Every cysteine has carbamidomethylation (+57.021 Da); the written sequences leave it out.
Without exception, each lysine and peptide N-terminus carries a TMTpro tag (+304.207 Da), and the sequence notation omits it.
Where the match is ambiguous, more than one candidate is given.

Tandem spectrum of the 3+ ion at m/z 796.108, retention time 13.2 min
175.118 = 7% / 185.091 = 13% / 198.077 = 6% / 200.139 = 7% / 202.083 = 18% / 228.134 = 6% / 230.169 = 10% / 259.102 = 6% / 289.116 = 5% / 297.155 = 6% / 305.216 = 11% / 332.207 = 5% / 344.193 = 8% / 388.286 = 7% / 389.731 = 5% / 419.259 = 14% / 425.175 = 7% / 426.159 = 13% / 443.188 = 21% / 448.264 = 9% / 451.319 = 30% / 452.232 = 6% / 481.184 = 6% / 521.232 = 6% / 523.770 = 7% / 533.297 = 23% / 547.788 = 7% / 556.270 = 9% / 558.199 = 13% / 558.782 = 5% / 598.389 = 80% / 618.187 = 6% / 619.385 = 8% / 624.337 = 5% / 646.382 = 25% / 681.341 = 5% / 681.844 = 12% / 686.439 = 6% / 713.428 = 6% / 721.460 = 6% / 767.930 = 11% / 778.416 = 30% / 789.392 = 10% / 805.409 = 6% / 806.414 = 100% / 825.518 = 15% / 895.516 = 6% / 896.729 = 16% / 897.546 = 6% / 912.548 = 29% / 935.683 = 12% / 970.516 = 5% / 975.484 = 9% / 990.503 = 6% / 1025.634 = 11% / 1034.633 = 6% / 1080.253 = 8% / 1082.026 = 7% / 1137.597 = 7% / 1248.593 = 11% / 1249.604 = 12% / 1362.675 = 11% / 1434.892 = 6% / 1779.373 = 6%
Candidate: NNLCPSGSNIISNLFK
Certainty: confident
Mods: only the fixed ones | Cleavages seen: 11 of 15 | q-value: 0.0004 | Protein match: CD81 antigen (CD81, P60033) | Taxon: Homo sapiens | Observed mass: 2385.302 Da | Order not shown by the fragments: P5-S6, G7-N9, N13-L14
Peak labels:
ion	m/z
int(PS)	185.091
int(NL-CO)	200.139
int(SN)	202.083
int(NL)	228.134
int(GSN)	259.102
cleaved tag	305.216
b1	419.259
int(PSGSN)	443.188
y5-NH3^2	448.264
y1	451.319
b2	533.297
int(PSGSNI)	556.270
y2	598.389
b3	646.382
a4	778.416
b4-NH3	789.392
b4	806.414
y4	825.518
y5-NH3	895.516
y5	912.548
b6	990.503
y6	1025.634
b9	1248.593
b9 isotope	1249.604

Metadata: Organism(s): Homo sapiens. Recorded for this sample: run type: fraction series; material: spinal cord tissue; extract: high-pH reversed-phase peptide fraction; fraction: 55. Protein cleavage by trypsin. Instrument = Orbitrap Astral; fragmentation = HCD.